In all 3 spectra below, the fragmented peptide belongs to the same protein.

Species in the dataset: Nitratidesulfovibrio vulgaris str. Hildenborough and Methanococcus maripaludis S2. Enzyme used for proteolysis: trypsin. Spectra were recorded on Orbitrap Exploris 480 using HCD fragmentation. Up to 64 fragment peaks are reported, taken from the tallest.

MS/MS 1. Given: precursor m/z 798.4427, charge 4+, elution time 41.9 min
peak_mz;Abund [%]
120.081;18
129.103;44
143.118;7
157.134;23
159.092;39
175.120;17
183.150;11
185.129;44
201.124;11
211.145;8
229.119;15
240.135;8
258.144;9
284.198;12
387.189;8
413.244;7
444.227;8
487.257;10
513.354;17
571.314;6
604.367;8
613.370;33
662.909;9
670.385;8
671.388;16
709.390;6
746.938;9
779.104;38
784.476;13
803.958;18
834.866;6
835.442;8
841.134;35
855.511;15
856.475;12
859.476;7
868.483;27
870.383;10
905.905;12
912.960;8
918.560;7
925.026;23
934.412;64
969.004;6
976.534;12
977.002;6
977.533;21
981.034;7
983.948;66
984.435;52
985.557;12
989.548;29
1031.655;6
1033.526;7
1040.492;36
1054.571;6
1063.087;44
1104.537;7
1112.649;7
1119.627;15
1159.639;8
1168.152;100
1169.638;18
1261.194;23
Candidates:
1. LAVETGVWPLFEIENGEFKLNYKPLKR (confident, 99%)
Ion assignments: y19^2 at 1168.152 | b2 at 185.129 | y17^2 at 1063.087 | Imm-W at 159.092 | y19^3 at 779.104 | y20^3 at 841.134 | y16^2 at 989.548 | y14^2 at 868.483 | y15^2 at 925.026 | y20^2 at 1261.194 | a2 at 157.134 | Imm-F at 120.081 | y13^2 at 803.958 | y4 at 513.354 | y1 at 175.120 | y18^2 at 1119.627 | internal VE at 229.119 | b3 at 284.198 | internal VE-28 at 201.124 | internal PL-28 at 183.150 | internal PLFE at 487.257 | y12^2 at 746.938 | internal TGV at 258.144 | internal VETG at 387.189 | internal PL at 211.145 | y19-17^2 at 1159.639 | internal TGV-18 at 240.135 | b7 at 670.385 | internal TGVW at 444.227 | y7 at 918.560 | b4 at 413.244 | y16-17^2 at 981.034 | y14-18^2 at 859.476 | b6 at 571.314 | y8 at 1031.655 | y17-17^2 at 1054.571

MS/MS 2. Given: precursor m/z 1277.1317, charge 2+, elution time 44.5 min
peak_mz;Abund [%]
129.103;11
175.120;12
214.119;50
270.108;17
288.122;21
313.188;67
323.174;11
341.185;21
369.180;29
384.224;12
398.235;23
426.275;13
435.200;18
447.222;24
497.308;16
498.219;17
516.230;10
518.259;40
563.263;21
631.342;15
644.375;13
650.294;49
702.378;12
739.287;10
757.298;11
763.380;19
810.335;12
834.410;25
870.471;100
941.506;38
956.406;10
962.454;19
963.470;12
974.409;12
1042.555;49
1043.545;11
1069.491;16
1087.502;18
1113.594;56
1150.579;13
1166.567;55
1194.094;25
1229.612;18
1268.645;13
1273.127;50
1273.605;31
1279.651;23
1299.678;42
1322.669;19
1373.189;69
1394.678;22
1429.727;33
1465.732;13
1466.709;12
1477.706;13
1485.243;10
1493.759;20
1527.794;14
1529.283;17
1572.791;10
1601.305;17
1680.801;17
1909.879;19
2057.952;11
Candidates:
1. VNVIAFGGDGGTADIGFQALSGAMER (confident, 99%)
Ion assignments: b3 at 313.188 | y11 at 1166.567 | b2 at 214.119 | y6 at 650.294 | y8 at 834.410 | y12 at 1279.651 | y13 at 1394.678 | y5 at 563.263 | y7 at 763.380 | y20 at 1909.879 | y3 at 435.200 | y17 at 1680.801 | b5 at 497.308 | b6 at 644.375 | y14 at 1465.732 | b4 at 426.275 | y1 at 175.120
Probably mixed in: EGTVEDGSAQITVSASAESDEIKDLWATAPAAIAGQDK, charge 3, m/z 1277.96; its peaks: b3 at 288.122 | y4 at 447.222 | b5 at 516.230 | y5 at 518.259 | y6 at 631.342 | y7 at 702.378 | y9 at 870.471 | y10 at 941.506 | b10 at 974.409 | y11 at 1042.555 | y12 at 1113.594 | y13 at 1299.678 | y15 at 1527.794

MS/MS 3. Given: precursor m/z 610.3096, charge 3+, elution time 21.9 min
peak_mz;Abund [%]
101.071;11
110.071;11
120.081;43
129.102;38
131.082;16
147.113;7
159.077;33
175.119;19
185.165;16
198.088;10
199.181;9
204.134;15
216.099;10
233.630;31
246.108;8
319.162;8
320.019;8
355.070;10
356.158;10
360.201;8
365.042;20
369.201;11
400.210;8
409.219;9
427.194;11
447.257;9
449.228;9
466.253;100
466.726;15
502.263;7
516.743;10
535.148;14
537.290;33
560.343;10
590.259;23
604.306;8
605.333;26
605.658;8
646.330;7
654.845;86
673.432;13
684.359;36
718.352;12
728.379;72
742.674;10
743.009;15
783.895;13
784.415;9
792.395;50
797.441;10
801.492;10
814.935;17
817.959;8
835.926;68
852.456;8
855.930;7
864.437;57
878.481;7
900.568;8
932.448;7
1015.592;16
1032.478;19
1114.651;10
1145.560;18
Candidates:
1. TGSQFPREELFAPGHR (confident, 99%)
Ion assignments: y4 at 466.253 | y11^2 at 654.845 | y12^2 at 728.379 | y14^2 at 835.926 | y15^2 at 864.437 | Imm-F at 120.081 | y6 at 684.359 | b2 at 159.077 | y5 at 537.290 | y4^2 at 233.630 | b9 at 1032.478 | y1 at 175.119 | b10 at 1145.560 | a2 at 131.082 | y13-17^2 at 783.895 | y3 at 369.201 | Imm-H at 110.071 | Imm-Q at 101.071 | internal SQ at 216.099 | b9^2 at 516.743 | b4-18 at 356.158 | internal SQ-18 at 198.088 | y7 at 797.441 | y4-17 at 449.228 | parent-18^3 at 604.306 | b3 at 246.108 | y11-17^2 at 646.330 | y15-17^2 at 855.930

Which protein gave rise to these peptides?
Pyruvate oxidoreductase (Synthase) subunit beta (porB, Q6LX48, Methanococcus maripaludis).

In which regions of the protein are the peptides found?
TGSQFPREELFAPGHR (2-17), VNVIAFGGDGGTADIGFQALSGAMER (98-123), LAVETGVWPLFEIENGEFKLNYKPLKR (235-261).

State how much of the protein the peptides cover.
23% coverage, from 69 of 298 residues.